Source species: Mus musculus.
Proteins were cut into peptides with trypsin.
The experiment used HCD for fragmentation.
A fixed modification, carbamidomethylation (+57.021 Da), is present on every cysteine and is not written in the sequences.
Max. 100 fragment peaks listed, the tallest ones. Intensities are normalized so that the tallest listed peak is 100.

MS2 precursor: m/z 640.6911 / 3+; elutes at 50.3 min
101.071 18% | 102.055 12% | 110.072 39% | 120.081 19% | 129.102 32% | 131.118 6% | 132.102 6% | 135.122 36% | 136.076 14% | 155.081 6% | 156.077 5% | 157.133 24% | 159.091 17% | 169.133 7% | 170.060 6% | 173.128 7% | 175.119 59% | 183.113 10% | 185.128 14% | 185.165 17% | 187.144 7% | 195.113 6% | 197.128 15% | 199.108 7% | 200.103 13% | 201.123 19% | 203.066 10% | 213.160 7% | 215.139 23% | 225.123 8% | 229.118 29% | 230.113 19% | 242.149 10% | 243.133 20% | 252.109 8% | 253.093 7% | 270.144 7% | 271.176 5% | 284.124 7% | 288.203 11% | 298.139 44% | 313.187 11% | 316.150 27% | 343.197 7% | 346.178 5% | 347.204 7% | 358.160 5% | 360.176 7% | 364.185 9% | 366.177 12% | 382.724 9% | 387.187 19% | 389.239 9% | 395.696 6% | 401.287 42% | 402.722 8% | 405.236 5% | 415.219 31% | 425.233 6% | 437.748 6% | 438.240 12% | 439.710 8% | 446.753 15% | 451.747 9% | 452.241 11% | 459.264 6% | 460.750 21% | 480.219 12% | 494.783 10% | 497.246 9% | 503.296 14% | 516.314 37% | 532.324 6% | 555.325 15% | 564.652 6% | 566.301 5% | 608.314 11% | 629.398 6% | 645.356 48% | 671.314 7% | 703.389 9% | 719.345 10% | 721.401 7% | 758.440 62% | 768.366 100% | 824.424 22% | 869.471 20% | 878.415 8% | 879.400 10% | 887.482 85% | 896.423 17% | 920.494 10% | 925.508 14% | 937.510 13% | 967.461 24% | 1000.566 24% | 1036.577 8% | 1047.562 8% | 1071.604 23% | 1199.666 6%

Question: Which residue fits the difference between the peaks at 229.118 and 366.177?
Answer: The spacing of 137.059 matches histidine (H), whose residue mass is 137.059.

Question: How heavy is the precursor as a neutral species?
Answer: It comes to 1919.051 Da, via (m/z − 1.00728) × 3.

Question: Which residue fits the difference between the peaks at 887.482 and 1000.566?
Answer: The match is leucine or isoleucine (L/I): gap 113.084, residue mass 113.084.

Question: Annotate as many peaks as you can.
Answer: 175.12 y(1) +R, 288.20 y(2) +L, 401.29 y(3) +L, 516.31 y(4) +D, 645.36 y(5) +E, 758.44 y(6) +L, 887.48 y(7) +E, 1000.57 y(8) +I, 1071.60 y(9) +A, 1199.67 y(10) +Q, 564.65 y(14)+++, 229.12 b(2) +LD, 366.18 b(3) +H, 480.22 b(4) +N, 608.31 b(5) +K, 721.40 b(6) +I, 425.23 b(7)++ +Q, 920.49 b(8) +A, 460.75 b(8)++, 271.18 y(2)-NH3, 869.47 y(7)-H2O, 703.39 b(6)-H2O, 451.75 b(8)-H2O++, 452.24 b(8)-NH3++, 201.12 a(2), 313.19 internal-IQA, 358.16 internal-LED, 101.07 imm(Q), 102.06 imm(E), 110.07 imm(H)

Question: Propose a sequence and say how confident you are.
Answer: {"LDHNKIQAIELEDLLR": "99%"}